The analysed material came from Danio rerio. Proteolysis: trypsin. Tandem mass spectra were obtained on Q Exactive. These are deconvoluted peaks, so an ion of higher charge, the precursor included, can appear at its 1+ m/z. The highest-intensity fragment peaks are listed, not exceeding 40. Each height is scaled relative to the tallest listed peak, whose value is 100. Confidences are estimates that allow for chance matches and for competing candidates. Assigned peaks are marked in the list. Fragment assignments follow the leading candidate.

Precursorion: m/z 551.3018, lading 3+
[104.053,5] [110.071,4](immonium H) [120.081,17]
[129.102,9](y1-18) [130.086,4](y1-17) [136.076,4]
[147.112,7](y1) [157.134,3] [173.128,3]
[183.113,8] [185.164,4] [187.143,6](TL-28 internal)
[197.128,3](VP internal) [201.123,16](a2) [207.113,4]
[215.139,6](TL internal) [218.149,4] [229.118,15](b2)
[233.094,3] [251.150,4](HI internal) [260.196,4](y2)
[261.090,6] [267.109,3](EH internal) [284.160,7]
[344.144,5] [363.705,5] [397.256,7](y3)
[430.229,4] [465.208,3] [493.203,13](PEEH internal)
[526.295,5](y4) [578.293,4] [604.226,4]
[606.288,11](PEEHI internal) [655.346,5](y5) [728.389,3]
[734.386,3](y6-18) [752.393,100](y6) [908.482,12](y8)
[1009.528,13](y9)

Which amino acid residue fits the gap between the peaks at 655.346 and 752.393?
With a residue mass of 97.053, proline (P) matches the gap of 97.047.

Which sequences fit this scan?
{"LDISTLTGVPEEHIK": "99%"}

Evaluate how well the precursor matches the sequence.
Since the calculated m/z is 551.3016, the error works out to +0.4 ppm.

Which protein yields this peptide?
NADH dehydrogenase [ubiquinone] iron-sulfur protein 4, mitochondrial (ndufs4, Q502E4), residues 52 to 66.